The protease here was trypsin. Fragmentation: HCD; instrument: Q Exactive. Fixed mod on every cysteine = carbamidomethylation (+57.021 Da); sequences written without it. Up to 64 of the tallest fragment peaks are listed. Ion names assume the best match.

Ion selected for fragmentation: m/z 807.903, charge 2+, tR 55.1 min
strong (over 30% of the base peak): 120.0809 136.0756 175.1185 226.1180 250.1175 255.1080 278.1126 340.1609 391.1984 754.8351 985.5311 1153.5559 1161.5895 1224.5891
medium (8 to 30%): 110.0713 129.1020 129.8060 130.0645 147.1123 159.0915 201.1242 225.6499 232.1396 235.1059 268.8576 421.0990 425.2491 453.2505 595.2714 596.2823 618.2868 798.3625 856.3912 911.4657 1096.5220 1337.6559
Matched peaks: 136.0756: Y immonium, 159.0915: W immonium, 175.1185: y1+, 250.1175: a2+, 278.1126: b2+, 391.1984: b3+, 618.2868: y4-NH3+, 798.3625: y5+, 911.4657: y6+, 1096.5220: y8+, 1153.5559: y9+, 1224.5891: y10+, 1337.6559: y11+
Leading candidate: NYLAGNALYW[Dioxidation]LER (probable, 85%)
Monoisotopic mass: 1613.7838 Da
Cleavages seen: 7 of 12
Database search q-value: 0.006
Neutral mass: 1613.791 Da
Order not fixed by the main ion series: N1-Y2, N6-A7, Y9-E12